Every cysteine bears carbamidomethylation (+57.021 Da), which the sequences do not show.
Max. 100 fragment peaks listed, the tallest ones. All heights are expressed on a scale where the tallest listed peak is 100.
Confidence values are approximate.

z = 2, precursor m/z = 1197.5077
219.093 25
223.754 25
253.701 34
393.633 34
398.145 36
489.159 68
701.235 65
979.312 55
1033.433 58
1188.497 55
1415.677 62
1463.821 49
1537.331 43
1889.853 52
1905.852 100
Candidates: {"CS(-h2o)VCPDYDLCSVCEGKGLHR": "uncertain"}
Fragment assignments: 489.159 = b4, 701.235 = b6, 979.312 = b8, 1033.433 = y17(2+), 1188.497 = prec-H2O(2+), 1415.677 = y12, 1905.852 = y16

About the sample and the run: The biological source of the sample is Homo sapiens. Conditions of this sample: material: cell line lysate, R-catcher-enriched proteins; treatment: R-catcher pull-down (N-terminal arginylation binder); extract: whole-protein tryptic digest, high-pH RPLC fractionated; fraction: high-pH fraction 01. Peptides were produced with trypsin as the protease. Acquired on Q Exactive with HCD.